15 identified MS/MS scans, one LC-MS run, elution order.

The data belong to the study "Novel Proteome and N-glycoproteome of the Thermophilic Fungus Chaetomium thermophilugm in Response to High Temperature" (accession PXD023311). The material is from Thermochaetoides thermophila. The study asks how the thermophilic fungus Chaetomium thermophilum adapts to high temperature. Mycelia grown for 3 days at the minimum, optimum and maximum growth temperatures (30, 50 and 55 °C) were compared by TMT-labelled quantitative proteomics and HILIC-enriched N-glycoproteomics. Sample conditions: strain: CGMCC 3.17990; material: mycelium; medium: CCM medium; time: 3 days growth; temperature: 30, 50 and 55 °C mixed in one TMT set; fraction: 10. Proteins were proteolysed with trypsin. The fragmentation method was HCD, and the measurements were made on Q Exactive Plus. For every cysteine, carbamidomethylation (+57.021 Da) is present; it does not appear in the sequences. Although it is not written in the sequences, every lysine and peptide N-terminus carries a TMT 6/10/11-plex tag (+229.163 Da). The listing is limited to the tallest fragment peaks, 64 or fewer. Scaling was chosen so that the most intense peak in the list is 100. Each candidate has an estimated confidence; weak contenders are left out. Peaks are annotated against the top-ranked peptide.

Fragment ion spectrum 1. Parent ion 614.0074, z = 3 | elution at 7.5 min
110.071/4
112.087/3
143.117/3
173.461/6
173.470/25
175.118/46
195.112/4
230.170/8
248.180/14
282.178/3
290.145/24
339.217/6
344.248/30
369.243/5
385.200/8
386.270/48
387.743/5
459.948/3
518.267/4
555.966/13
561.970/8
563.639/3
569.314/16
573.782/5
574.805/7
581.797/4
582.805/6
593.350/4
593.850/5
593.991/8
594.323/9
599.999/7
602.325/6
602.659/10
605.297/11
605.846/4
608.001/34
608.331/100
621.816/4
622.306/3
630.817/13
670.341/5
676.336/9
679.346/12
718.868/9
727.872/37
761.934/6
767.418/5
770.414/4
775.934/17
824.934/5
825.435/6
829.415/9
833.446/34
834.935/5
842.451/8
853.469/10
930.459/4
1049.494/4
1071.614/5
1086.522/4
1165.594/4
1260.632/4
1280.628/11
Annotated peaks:
- 112.09: immonium R-NH3
- 175.12: y1
- 195.11: internal-PP
- 230.17: cleaved tag
- 282.18: b3-NH3++
- 290.15: y2
- 339.22: b4++
- 385.20: y6++
- 386.27: b1
- 387.74: b5++
- 573.78: y10-NH3++
- 605.85: b9-NH3++
- 608.00: prec-H2O+++
- 608.33: prec-NH3+++
- 621.82: y11-H2O++
- 622.31: y11-NH3++
- 630.82: y11++
- 670.34: y12-H2O++
- 679.35: y12++
- 718.87: y13-H2O++
- 727.87: y13++
- 767.42: b12-NH3++
- 775.93: b12++
- 824.93: b13-NH3++
- 825.44: b13-NH3++ isotope
- 833.45: b13++
- 1049.49: y9-NH3
- 1071.61: b8
- 1260.63: y11
Top hit: RPPPPPAERPPEDR
Confidence in the match: 99%
PTMs: only the fixed ones
Bonds covered: 8 of 13

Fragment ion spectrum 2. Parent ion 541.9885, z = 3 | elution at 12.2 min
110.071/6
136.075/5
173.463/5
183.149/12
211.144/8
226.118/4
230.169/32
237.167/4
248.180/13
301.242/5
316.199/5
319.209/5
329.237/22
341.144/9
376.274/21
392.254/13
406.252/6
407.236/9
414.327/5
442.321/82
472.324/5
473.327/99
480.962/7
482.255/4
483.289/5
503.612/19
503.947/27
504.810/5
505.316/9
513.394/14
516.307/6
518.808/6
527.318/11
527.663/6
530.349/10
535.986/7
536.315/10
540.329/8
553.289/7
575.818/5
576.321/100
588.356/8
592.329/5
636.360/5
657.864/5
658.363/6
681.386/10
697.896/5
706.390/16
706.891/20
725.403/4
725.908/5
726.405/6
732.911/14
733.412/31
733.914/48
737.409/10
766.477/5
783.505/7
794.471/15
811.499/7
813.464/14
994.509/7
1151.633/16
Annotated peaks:
- 230.17: cleaved tag
- 237.17: y2++
- 341.14: internal-PQD
- 376.27: y1
- 406.25: b5++
- 407.24: y5++
- 473.33: y2
- 483.29: b2-NH3
- 518.81: b7++
- 535.99: prec-H2O+++
- 536.32: prec-NH3+++
- 576.32: b8++
- 588.36: y3
- 681.39: b4-NH3
- 783.51: a5
- 794.47: b5-NH3
- 811.50: b5
- 813.46: y5
- 1151.63: b8
Top hit: NRPTLPQDPK
Confidence in the match: 90%
PTMs: only the fixed ones
Bonds covered: 4 of 9

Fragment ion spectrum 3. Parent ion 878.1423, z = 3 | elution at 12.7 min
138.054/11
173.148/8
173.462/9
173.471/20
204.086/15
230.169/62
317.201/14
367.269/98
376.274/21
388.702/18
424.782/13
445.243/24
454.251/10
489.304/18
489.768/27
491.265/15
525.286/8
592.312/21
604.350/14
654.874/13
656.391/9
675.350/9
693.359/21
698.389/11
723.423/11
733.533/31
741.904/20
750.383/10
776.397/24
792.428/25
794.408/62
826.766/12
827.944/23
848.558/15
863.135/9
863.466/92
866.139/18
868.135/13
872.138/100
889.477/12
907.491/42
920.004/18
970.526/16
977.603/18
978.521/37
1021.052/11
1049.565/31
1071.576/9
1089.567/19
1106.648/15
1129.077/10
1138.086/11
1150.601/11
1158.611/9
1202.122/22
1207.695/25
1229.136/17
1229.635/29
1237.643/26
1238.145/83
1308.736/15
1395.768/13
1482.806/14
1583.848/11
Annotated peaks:
- 230.17: cleaved tag
- 317.20: b1
- 367.27: y2++
- 376.27: y1
- 424.78: y3++
- 489.30: y4++
- 491.27: b3
- 592.31: b4
- 604.35: y6++
- 654.87: y7++
- 675.35: b5-H2O
- 693.36: b5
- 698.39: y8++
- 733.53: y2
- 741.90: y9++
- 776.40: b6-H2O
- 792.43: y10++
- 794.41: b6
- 827.94: y11++
- 848.56: y3
- 863.47: y12++
- 872.14: prec-H2O+++
- 889.48: b7-H2O
- 907.49: b7
- 920.00: y13++
- 970.53: y14++
- 977.60: y4
- 978.52: b8
- 1021.05: y15++
- 1049.57: b9
- 1071.58: y16++
- 1106.65: y5
- 1129.08: b18++
- 1158.61: y18++
- 1207.70: y6
- 1237.64: b11
- 1308.74: y7
- 1395.77: y8
- 1482.81: y9
- 1583.85: y10
Top hit: SSSTTTIAATSSTTEEDKK
Confidence in the match: 99%
PTMs: only the fixed ones
Bonds covered: 17 of 18

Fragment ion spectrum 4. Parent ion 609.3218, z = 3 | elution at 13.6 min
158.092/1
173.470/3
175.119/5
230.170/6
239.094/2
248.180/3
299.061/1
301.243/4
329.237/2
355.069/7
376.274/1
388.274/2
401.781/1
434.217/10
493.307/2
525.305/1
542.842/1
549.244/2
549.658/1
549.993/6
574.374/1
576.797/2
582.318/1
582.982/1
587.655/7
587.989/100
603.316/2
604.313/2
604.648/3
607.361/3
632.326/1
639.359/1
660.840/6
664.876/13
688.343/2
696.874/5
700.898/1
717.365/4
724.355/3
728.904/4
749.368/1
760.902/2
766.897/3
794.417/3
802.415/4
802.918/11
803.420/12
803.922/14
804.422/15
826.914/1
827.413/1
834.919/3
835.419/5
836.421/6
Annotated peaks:
- 158.09: y1-NH3
- 175.12: y1
- 230.17: cleaved tag
- 301.24: a1
- 329.24: b1
- 388.27: a2
- 434.22: y3
- 525.31: b5++
- 549.24: y4
- 587.99: prec-CH4SO+++
- 603.32: prec-H2O+++
- 632.33: y8++
- 639.36: b7++
- 696.87: b8++
- 717.37: y10-CH4SO++
- 749.37: y10++
- 760.90: b9++
Top hit: VSM(ox)KEVEDQMR
Confidence in the match: 90%
PTMs: oxidation on M3
Bonds covered: 7 of 10

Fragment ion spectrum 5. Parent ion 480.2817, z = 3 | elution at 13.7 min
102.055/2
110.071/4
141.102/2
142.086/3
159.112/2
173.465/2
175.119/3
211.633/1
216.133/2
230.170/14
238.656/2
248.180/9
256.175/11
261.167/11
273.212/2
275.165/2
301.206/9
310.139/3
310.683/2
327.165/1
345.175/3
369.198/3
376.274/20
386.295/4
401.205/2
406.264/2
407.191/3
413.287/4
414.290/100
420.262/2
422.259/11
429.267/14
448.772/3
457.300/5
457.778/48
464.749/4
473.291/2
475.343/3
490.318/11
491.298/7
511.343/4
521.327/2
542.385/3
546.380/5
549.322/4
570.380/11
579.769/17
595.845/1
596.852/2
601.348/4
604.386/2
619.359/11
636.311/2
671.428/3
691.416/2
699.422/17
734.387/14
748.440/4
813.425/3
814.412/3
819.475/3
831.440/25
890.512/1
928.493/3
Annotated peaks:
- 102.06: immonium E
- 230.17: cleaved tag
- 273.21: a1
- 301.21: b1
- 310.14: internal-PPD
- 376.27: y1
- 386.30: a2
- 407.19: internal-PPPD
- 414.29: b2
- 464.75: y6++
- 473.29: y2-NH3
- 490.32: y2
- 511.34: b3
- 601.35: y3-H2O
- 619.36: y3
- 734.39: y4
- 813.43: y5-H2O
- 814.41: y5-NH3
- 831.44: y5
- 928.49: y6
Top hit: ALPPPDENK
Confidence in the match: 99%
PTMs: only the fixed ones
Bonds covered: 8 of 8

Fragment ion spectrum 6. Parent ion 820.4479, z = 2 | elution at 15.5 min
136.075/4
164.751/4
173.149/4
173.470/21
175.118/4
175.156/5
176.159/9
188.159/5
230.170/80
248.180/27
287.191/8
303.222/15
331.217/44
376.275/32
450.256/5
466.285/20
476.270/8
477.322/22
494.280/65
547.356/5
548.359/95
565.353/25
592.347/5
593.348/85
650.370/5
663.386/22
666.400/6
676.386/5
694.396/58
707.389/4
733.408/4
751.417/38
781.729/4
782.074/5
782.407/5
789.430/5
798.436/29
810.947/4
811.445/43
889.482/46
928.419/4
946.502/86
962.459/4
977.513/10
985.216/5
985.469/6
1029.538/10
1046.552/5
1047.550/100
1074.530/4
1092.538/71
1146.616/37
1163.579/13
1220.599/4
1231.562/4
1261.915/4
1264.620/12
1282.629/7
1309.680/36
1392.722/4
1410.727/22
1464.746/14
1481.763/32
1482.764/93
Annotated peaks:
- 136.08: immonium Y
- 230.17: cleaved tag
- 303.22: a1
- 331.22: b1
- 376.28: y1
- 466.29: a2
- 476.27: b2-H2O
- 477.32: y2
- 494.28: b2
- 548.36: y3
- 565.35: a3
- 593.35: b3
- 663.39: y4
- 666.40: a4
- 676.39: b4-H2O
- 694.40: b4
- 733.41: b5-H2O
- 751.42: b5
- 811.45: prec-H2O++
- 889.48: y6
- 946.50: y7
- 977.51: b7
- 1029.54: y8-H2O
- 1047.55: y8
- 1074.53: b8-H2O
- 1092.54: b8
- 1146.62: y9
- 1163.58: b9
- 1264.62: b10
- 1309.68: y10
Top hit: TYVTGPEDATK
Confidence in the match: 99%
PTMs: only the fixed ones
Bonds covered: 9 of 10

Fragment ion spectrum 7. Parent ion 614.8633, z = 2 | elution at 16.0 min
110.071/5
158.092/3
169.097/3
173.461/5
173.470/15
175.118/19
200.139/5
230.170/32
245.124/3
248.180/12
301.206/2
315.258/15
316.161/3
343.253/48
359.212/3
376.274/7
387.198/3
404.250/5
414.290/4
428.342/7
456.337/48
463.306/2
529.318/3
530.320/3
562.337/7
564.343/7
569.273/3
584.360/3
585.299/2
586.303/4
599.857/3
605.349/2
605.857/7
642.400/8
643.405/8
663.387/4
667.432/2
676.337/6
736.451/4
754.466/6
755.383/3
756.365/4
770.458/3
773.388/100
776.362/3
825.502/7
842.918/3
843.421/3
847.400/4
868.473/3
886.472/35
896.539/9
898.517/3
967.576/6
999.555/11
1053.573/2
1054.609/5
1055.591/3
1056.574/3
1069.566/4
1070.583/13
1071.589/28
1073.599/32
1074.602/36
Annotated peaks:
- 158.09: y1-NH3
- 175.12: y1
- 230.17: cleaved tag
- 245.12: y2-NH3
- 315.26: a1
- 316.16: y3-NH3
- 343.25: b1
- 387.20: y9++
- 428.34: a2
- 456.34: b2
- 605.86: prec-H2O++
- 667.43: b5
- 676.34: y8
- 736.45: b6-H2O
- 754.47: b6
- 755.38: y9-H2O
- 756.37: y9-NH3
- 773.39: y9
- 825.50: b7
- 886.47: y10
- 896.54: b8
- 967.58: b9
- 1054.61: b10
Top hit: LLPGGSAAASR
Confidence in the match: 99%
PTMs: only the fixed ones
Bonds covered: 9 of 10

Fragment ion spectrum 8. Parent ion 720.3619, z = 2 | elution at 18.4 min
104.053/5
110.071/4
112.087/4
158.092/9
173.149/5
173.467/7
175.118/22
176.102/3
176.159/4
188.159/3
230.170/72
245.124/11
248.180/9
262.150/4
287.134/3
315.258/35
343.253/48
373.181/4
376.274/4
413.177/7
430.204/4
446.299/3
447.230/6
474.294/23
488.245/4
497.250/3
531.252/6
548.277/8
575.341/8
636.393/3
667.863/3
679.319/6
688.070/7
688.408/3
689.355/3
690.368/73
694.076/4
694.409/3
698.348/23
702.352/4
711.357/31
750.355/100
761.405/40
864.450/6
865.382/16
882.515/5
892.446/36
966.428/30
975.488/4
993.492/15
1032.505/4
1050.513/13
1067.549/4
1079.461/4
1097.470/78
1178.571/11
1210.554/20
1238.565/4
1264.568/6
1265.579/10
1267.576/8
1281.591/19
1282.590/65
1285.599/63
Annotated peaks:
- 104.05: immonium M
- 112.09: immonium R-NH3
- 158.09: y1-NH3
- 175.12: y1
- 230.17: cleaved tag
- 245.12: y2-NH3
- 262.15: y2
- 287.13: internal-TGQ
- 315.26: a1
- 343.25: b1
- 373.18: y3-NH3
- 430.20: y4-NH3
- 446.30: a2
- 447.23: y4
- 474.29: b2
- 531.25: y5-NH3
- 548.28: y5
- 575.34: b3
- 679.32: y6
- 690.37: b4
- 711.36: prec-H2O++
- 750.36: y7
- 761.41: b5
- 864.45: a6
- 865.38: y8
- 892.45: b6
- 966.43: y9
- 975.49: b7-H2O
- 993.49: b7
- 1032.51: b8-H2O
- 1050.51: b8
- 1079.46: y10-H2O
- 1097.47: y10
- 1178.57: b9
Top hit: IMTDAMTGQSR
Confidence in the match: 99%
PTMs: only the fixed ones
Bonds covered: 10 of 10

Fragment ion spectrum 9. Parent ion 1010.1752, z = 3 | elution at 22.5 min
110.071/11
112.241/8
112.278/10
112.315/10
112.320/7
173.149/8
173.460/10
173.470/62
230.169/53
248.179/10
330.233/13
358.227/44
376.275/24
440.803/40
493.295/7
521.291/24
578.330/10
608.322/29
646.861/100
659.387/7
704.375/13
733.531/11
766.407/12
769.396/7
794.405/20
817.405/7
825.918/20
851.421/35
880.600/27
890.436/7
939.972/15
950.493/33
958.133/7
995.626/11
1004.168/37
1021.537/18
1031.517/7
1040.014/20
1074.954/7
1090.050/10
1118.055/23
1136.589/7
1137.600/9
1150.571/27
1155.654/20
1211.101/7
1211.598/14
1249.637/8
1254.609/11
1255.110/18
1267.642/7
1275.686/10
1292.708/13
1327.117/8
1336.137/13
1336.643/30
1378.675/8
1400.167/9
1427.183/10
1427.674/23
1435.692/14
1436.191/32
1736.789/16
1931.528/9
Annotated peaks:
- 110.07: immonium H
- 230.17: cleaved tag
- 330.23: a1
- 358.23: b1
- 376.28: y1
- 440.80: y3++
- 493.30: a2
- 521.29: b2
- 578.33: y5++
- 608.32: b3
- 646.86: y6++
- 704.38: y7++
- 733.53: y2
- 766.41: a4
- 794.41: b4
- 817.41: y9-NH3++
- 825.92: y9++
- 851.42: b5
- 880.60: y3
- 890.44: y10++
- 939.97: y11++
- 950.49: b6
- 995.63: y4
- 1004.17: prec-H2O+++
- 1040.01: y13++
- 1074.95: b16++
- 1118.06: y15++
- 1150.57: b8
- 1155.65: y5
- 1211.10: y16++
- 1211.60: y16++ isotope
- 1249.64: b9
- 1254.61: y17++
- 1255.11: y17++ isotope
- 1275.69: y6-NH3
- 1292.71: y6
- 1327.12: b18++
- 1336.14: y18++
- 1336.64: y18++ isotope
- 1378.68: b10
- 1736.79: b13
Top hit: QYSWGVAEVENEDHCDFKK
Confidence in the match: 99%
PTMs: only the fixed ones
Bonds covered: 16 of 18

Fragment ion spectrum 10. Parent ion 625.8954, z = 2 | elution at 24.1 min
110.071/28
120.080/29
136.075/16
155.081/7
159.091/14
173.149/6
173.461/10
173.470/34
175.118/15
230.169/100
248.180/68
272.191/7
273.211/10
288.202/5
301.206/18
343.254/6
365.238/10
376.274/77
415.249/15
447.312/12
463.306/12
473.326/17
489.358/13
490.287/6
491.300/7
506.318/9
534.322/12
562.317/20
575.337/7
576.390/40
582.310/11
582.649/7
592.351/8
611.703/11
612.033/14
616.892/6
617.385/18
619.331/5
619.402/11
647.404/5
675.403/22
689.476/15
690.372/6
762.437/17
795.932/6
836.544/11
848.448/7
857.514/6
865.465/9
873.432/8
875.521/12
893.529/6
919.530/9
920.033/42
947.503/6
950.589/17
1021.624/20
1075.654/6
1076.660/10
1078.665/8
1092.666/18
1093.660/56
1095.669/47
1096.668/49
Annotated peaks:
- 120.08: immonium F
- 230.17: cleaved tag
- 273.21: a1
- 301.21: b1
- 376.27: y1
- 415.25: b2
- 489.36: y2
- 534.32: a3
- 562.32: b3
- 576.39: y3
- 616.89: prec-H2O++
- 617.39: prec-NH3++
- 647.40: a4
- 675.40: b4
- 689.48: y4
- 762.44: b5
- 836.54: y5
- 857.51: b6-H2O
- 875.52: b6
- 950.59: y6
Top hit: ANFISLK
Confidence in the match: 85%
Runners-up: ANFISIK (confidence 10%)
The I/L forms fit the peaks equally well.
PTMs: only the fixed ones
Bonds covered: 6 of 6

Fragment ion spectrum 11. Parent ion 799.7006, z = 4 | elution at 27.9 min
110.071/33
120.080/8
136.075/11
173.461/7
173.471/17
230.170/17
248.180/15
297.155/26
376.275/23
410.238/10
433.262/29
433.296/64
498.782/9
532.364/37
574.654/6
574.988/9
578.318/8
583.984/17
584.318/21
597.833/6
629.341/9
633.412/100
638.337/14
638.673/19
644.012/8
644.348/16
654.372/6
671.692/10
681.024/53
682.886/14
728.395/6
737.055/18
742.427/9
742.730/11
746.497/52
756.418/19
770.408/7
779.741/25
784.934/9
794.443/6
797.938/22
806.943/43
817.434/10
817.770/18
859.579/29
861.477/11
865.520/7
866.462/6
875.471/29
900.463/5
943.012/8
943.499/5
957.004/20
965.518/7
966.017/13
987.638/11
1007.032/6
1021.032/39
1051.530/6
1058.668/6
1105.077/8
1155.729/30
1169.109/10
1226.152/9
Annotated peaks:
- 110.07: immonium H
- 120.08: immonium F
- 136.08: immonium Y
- 230.17: cleaved tag
- 297.16: internal-QPA
- 376.28: y1
- 410.24: internal-PAQL
- 433.26: b3++
- 433.30: y2
- 498.78: b4++
- 532.36: y3
- 583.98: b11+++
- 584.32: b11+++ isotope
- 597.83: b6++
- 633.41: y4
- 638.34: b12+++
- 638.67: b12+++ isotope
- 654.37: b7++
- 681.02: b13+++
- 682.89: b8++
- 737.06: b15+++
- 746.50: y5
- 756.42: b9++
- 779.74: b16+++
- 797.94: b10-H2O++
- 806.94: b10++
- 817.43: b17+++
- 817.77: b17+++ isotope
- 859.58: y6
- 865.52: b3
- 866.46: b11-H2O++
- 875.47: b11++
- 957.00: b12++
- 987.64: y7
- 1021.03: b13++
- 1058.67: y8
- 1105.08: b15++
- 1155.73: y9
- 1169.11: b16++
Top hit: YKDMPTLGFTHYQPAQLITVGK
Confidence in the match: 99%
PTMs: only the fixed ones
Bonds covered: 18 of 21

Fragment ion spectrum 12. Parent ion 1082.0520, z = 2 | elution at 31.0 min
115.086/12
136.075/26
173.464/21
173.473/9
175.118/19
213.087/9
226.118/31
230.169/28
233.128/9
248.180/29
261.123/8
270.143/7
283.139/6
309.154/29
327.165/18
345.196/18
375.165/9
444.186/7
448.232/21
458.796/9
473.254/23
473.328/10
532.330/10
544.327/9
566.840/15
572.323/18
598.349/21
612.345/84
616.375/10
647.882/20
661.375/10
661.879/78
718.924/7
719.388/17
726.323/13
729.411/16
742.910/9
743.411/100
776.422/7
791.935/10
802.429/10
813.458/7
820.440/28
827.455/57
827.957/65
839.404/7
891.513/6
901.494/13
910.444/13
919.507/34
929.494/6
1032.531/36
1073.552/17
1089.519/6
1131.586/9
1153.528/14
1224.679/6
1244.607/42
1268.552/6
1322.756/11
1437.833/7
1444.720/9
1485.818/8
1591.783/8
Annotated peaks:
- 175.12: y1
- 230.17: cleaved tag
- 345.20: b1
- 473.25: b2
- 544.33: a3
- 572.32: b3
- 719.39: b4
- 802.43: b5-H2O
- 820.44: b5
- 891.51: a6
- 901.49: b6-H2O
- 919.51: b6
- 1032.53: y10
- 1073.55: prec-NH3++
- 1131.59: b8
- 1244.61: y12
- 1444.72: y14
- 1591.78: y15
Top hit: DQVFTVPDGAELLASTDR
Confidence in the match: 90%
PTMs: only the fixed ones
Bonds covered: 8 of 17

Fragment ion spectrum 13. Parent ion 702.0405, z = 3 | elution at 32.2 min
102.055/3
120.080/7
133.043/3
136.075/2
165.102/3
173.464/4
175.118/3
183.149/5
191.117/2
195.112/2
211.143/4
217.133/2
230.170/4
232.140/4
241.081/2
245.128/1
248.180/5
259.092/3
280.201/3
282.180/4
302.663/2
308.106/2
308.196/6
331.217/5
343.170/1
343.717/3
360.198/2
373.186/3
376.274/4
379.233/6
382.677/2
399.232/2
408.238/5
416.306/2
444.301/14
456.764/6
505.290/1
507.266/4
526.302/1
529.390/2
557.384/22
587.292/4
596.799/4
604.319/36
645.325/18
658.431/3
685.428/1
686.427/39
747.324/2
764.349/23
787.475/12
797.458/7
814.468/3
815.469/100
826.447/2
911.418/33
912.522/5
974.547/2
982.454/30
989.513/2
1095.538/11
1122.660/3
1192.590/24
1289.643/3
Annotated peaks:
- 102.06: immonium E
- 120.08: immonium F
- 133.04: immonium C(cam)
- 175.12: y1
- 183.15: internal-PL-CO
- 195.11: internal-PP
- 211.14: internal-PL
- 217.13: internal-PF-CO
- 230.17: cleaved tag
- 232.14: y2
- 241.08: internal-EE-H2O
- 245.13: internal-PF
- 259.09: internal-EE
- 282.18: internal-PLA
- 302.66: y5++
- 308.11: internal-FC
- 308.20: internal-PPL
- 331.22: b1
- 343.17: y3-NH3
- 360.20: y3
- 373.19: internal-PFQ
- 379.23: internal-PPLA
- 382.68: y6++
- 416.31: a2
- 444.30: b2
- 507.27: y4
- 526.30: internal-PPLAF
- 529.39: a3
- 557.38: b3
- 587.29: y5-NH3
- 596.80: y10++
- 604.32: y5
- 645.33: y11++
- 658.43: a4
- 686.43: b4
- 747.32: y6-NH3
- 764.35: y6
- 787.48: a5
- 797.46: b5-H2O
- 815.47: b5
- 911.42: y7
- 912.52: b6
- 982.45: y8
- 1095.54: y9
- 1122.66: b8
- 1192.59: y10
- 1289.64: y11
Top hit: TIIEEPPLAFCPFQGR
Confidence in the match: 99%
PTMs: only the fixed ones
Bonds covered: 15 of 15

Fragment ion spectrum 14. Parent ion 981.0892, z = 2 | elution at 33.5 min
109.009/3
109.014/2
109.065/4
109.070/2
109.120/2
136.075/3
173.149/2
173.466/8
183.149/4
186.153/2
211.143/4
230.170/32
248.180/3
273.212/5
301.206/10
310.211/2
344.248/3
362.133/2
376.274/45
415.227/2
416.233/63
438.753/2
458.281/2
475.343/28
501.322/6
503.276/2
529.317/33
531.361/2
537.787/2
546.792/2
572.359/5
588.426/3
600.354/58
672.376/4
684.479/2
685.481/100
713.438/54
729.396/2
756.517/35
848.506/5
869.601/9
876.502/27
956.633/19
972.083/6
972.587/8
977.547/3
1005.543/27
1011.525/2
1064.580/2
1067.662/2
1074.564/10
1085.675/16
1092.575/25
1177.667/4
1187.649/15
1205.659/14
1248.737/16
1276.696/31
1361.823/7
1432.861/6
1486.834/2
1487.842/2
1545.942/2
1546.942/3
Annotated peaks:
- 136.08: immonium Y
- 183.15: internal-PI-CO
- 211.14: internal-PI
- 230.17: cleaved tag
- 273.21: a1
- 301.21: b1
- 310.21: internal-PIV
- 376.27: y1
- 416.23: b2
- 475.34: y2
- 501.32: a3
- 529.32: b3
- 572.36: a4
- 588.43: y3
- 600.35: b4
- 685.48: y4
- 713.44: b5
- 756.52: y5
- 848.51: a6
- 869.60: y6
- 876.50: b6
- 956.63: y7
- 972.08: prec-H2O++
- 972.59: prec-H2O++ isotope
- 977.55: a7
- 1005.54: b7
- 1064.58: a8
- 1067.66: y8-H2O
- 1074.56: b8-H2O
- 1085.68: y8
- 1092.58: b8
- 1177.67: a9
- 1187.65: b9-H2O
- 1205.66: b9
- 1248.74: y9
- 1276.70: b10
- 1361.82: y10
- 1432.86: y11
- 1486.83: b12
- 1487.84: b12 isotope
- 1545.94: y12
- 1546.94: y12 isotope
Top hit: ADIALYESLAPIVK
Confidence in the match: 99%
PTMs: only the fixed ones
Bonds covered: 13 of 13

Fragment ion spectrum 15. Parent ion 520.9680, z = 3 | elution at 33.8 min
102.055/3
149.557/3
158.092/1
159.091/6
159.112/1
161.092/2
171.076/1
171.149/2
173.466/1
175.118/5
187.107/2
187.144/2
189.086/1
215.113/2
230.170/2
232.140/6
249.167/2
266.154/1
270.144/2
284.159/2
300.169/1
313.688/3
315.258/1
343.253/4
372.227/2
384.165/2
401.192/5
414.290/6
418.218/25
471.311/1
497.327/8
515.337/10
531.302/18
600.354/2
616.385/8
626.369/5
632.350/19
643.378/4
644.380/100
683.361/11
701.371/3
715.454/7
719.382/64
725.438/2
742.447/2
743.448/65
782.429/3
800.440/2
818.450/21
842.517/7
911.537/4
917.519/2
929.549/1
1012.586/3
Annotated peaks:
- 102.06: immonium E
- 158.09: y1-NH3
- 159.09: immonium W
- 159.11: internal-VS-CO
- 161.09: internal-ST-CO
- 171.08: internal-ST-H2O
- 175.12: y1
- 187.11: internal-VS
- 189.09: internal-ST
- 215.11: y2-NH3
- 230.17: cleaved tag
- 232.14: y2
- 266.15: y4++
- 300.17: internal-LW
- 315.26: a1
- 343.25: b1
- 401.19: y3-NH3
- 414.29: b2
- 418.22: y3
- 497.33: b3-H2O
- 515.34: b3
- 531.30: y4
- 616.39: a4
- 626.37: b4-H2O
- 632.35: y5
- 644.38: b4
- 701.37: y6-H2O
- 715.45: a5
- 719.38: y6
- 725.44: b5-H2O
- 743.45: b5
- 800.44: y7-H2O
- 818.45: y7
- 842.52: b6
- 911.54: b7-H2O
- 917.52: y8
- 929.55: b7
- 1012.59: b8-H2O
Top hit: LATEVVSTLWGR
Confidence in the match: 99%
PTMs: only the fixed ones
Bonds covered: 11 of 11